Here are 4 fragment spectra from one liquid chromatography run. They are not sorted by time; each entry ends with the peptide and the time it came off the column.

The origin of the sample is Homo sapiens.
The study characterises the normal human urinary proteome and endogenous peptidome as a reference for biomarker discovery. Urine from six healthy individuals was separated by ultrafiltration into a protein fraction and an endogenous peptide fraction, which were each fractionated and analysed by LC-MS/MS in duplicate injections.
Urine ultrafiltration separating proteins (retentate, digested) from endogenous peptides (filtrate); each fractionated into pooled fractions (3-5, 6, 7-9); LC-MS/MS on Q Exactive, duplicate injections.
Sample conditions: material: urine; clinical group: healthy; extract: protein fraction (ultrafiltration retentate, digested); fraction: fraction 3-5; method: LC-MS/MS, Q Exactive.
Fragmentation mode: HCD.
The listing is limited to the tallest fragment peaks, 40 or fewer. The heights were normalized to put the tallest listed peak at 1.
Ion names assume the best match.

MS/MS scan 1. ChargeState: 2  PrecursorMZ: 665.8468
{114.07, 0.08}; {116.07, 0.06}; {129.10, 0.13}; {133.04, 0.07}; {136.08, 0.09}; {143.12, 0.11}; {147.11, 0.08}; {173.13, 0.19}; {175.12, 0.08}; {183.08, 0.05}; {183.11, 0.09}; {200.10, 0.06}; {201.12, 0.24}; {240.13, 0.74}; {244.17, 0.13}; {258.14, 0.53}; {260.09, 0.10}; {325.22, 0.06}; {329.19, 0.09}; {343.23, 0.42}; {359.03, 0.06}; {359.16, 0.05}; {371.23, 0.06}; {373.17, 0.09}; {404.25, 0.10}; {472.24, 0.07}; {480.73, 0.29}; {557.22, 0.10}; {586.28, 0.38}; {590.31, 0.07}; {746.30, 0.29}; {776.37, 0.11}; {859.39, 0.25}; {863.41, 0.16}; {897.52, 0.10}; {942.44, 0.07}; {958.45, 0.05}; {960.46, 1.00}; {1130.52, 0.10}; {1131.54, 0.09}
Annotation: 147.11: y1+, 404.25: y4+, 590.31: y6+, 776.37: y8+, 863.41: y9+, 960.46: y10+, 480.73: y10++, 201.12: b2+, 258.14: b3+, 371.23: b4+, 129.10: y1-H2O+, 942.44: y10-H2O+, 183.11: b2-H2O+, 240.13: b3-H2O+, 173.13: a2+, 343.23: a4+, 373.17: internal-DLSG, 557.22: internal-PSGEAD
Sequence: LSGLPSGEADLSGK
Confidence: very high
RT: 26.5 min

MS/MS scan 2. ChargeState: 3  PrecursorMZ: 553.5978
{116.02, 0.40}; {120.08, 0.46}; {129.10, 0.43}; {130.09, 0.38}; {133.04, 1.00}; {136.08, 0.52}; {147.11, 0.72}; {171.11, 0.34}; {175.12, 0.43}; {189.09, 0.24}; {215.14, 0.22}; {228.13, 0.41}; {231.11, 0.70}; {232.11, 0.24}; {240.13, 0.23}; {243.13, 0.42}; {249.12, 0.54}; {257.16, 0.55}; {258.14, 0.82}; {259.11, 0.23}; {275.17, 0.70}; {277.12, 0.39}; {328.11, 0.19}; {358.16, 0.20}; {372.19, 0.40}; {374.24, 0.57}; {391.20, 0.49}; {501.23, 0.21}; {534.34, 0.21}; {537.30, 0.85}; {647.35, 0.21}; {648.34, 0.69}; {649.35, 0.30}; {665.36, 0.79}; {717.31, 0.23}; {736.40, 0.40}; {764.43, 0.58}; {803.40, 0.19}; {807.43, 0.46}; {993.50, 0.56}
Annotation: 147.11: y1+, 275.17: y2+, 374.24: y3+, 537.30: y4+, 665.36: y5+, 764.43: y6+, 277.12: b2+, 129.10: y1-H2O+, 130.09: y1-NH3+, 257.16: y2-H2O+, 258.14: y2-NH3+, 648.34: y5-NH3+, 259.11: b2-H2O+, 372.19: b3-H2O+, 501.23: b4-H2O+, 717.31: b6-H2O+, 249.12: a2+, 215.14: internal-LE-CO, 228.13: internal-VQ, 243.13: internal-LE, 358.16: internal-LED, 391.20: internal-VQY, 120.08: immonium F, 133.04: immonium C(cam), 136.08: immonium Y
Sequence: EFLEDTC(+57.02)VQYVQK
Confidence: very high
RT: 30.3 min

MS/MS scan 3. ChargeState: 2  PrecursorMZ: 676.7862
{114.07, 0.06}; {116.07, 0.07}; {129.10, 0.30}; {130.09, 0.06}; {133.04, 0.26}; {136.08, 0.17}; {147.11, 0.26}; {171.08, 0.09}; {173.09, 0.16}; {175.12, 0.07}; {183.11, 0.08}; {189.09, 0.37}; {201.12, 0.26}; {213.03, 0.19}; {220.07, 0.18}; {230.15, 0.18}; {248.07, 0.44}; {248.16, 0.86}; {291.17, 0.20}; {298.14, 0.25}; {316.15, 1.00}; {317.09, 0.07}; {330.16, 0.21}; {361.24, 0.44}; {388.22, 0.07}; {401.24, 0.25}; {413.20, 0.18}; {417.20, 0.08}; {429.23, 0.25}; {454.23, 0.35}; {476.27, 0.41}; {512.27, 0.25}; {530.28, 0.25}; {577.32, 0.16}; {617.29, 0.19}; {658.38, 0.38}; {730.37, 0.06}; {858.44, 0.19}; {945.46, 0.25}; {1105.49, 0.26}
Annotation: 147.11: y1+, 291.17: y3+, 454.23: y4+, 617.29: y5+, 730.37: y6+, 858.44: y8+, 945.46: y9+, 1105.49: y10+, 248.07: b2+, 129.10: y1-H2O+, 130.09: y1-NH3+, 220.07: a2+, 133.04: immonium C(cam), 136.08: immonium Y
Sequence: SC(+57.02)C(+57.02)SGALYYGSK
Confidence: very high
RT: 21.4 min

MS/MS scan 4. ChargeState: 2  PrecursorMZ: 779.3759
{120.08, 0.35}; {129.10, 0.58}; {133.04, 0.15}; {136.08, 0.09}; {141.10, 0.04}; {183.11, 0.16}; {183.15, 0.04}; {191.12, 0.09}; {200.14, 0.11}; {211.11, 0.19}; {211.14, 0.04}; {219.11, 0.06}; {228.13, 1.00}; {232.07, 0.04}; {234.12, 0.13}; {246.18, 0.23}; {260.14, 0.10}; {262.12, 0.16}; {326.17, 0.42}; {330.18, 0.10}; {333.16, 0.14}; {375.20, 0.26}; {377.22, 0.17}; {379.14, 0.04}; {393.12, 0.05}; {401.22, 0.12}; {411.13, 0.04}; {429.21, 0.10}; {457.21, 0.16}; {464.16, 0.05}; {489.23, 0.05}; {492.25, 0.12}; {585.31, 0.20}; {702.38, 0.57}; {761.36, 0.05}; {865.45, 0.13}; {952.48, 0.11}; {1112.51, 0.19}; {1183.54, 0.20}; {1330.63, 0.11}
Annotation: 246.18: y2+, 377.22: y3+, 492.25: y4+, 702.38: y6+, 865.45: y7+, 952.48: y8+, 1112.51: y9+, 1183.54: y10+, 228.13: b2+, 375.20: b3+, 211.11: b2-NH3+, 429.21: b4-NH3+, 200.14: a2+, 183.15: internal-PL-CO, 191.12: internal-FA-CO, 211.14: internal-PL, 219.11: internal-FA, 232.07: internal-AC(+57.02), 234.12: internal-NF-CO, 260.14: internal-MK, 262.12: internal-NF, 326.17: internal-PLD, 333.16: internal-NFA, 379.14: internal-FAC(+57.02), 393.12: internal-C(+57.02)SY-H2O, 411.13: internal-C(+57.02)SY, 457.21: internal-PLDM, 489.23: internal-YPLD, 585.31: internal-PLDMK, 120.08: immonium F, 133.04: immonium C(cam), 136.08: immonium Y
Sequence: INFAC(+57.02)SYPLDMKV
Confidence: very high
RT: 40.7 min